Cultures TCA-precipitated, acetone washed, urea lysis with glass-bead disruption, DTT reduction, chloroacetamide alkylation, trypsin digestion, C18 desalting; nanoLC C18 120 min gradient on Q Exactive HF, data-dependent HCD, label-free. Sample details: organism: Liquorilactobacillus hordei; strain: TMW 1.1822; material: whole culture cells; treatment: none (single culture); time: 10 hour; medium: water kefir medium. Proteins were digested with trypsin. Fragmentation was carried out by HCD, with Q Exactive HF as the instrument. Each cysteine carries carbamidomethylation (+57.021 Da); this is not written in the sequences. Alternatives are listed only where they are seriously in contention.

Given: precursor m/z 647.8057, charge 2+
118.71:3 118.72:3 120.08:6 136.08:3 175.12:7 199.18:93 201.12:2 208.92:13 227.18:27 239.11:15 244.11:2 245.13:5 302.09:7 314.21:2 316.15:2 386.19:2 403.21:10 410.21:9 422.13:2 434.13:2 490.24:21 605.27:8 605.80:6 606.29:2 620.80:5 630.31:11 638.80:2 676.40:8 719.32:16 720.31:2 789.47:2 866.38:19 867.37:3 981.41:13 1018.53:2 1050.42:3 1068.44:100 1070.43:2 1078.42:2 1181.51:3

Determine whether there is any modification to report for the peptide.
None.

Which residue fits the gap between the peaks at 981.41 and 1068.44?
Gap of 87.03 observed, consistent with residue mass 87.03 for serine (S).

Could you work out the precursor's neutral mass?
Computed: 1293.597 Da. Method: (m/z − 1.00728) × 2.

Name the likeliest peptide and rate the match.
LISDFNDSPMR 99%

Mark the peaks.
120.08 F immonium; 175.12 y1; 199.18 a2; 201.12 internal IS; 227.18 b2; 314.21 b3; 316.15 internal ISD; 386.19 y3-NH3; 403.21 y3; 490.24 y4; 605.27 y5; 638.80 precursor-H2O 2+; 719.32 y6; 866.38 y7; 981.41 y8; 1050.42 y9-H2O; 1068.44 y9

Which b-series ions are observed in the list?
b2 and b3.